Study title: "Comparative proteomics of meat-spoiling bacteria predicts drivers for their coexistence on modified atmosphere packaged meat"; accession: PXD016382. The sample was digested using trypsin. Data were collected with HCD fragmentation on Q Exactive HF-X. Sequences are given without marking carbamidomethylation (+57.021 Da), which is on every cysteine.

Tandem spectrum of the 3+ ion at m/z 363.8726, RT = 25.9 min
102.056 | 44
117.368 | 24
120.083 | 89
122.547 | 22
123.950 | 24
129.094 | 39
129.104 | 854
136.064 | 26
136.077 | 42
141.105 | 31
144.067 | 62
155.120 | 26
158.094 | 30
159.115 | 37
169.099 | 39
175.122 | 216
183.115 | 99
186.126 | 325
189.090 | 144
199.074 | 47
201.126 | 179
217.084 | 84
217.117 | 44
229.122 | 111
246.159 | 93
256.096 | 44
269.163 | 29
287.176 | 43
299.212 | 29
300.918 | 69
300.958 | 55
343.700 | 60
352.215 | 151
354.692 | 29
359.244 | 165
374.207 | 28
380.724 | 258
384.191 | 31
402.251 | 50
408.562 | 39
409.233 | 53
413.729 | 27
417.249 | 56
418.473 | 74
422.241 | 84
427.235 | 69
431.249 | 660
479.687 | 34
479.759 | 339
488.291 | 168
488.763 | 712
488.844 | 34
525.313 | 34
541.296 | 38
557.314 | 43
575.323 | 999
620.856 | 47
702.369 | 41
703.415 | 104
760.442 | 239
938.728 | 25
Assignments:
y1 +R: 175.122
y2 +A: 246.159
y3 +I: 359.244
y4 +E: 488.291
y5 +S: 575.323
y6 +K: 703.415
y6^2: 352.215
y7 +G: 760.442
y7^2: 380.724
y8^2 +T: 431.249
y9^2 +D: 488.763
b2 +ID: 229.122
y1-NH3: 158.094
y5-H2O: 557.314
y6-NH3^2: 343.700
y8-H2O^2: 422.241
y9-H2O^2: 479.759
b8-H2O^2: 413.729
a2: 201.126
internal-GK: 186.126
internal-DT-CO: 189.090
internal-DT-H2O: 199.074
internal-DT: 217.084
internal-TGK-H2O: 269.163
internal-TGK: 287.176
internal-TGKS: 374.207
immonium E: 102.056
Match: IDTGKSEIAR [99%]
Modified residues: none | Protein match: FtsX-like permease family protein (RAK27_01070, A0AAW9K4I5) | Organism: Carnobacterium maltaromaticum | Order not shown by the fragments: none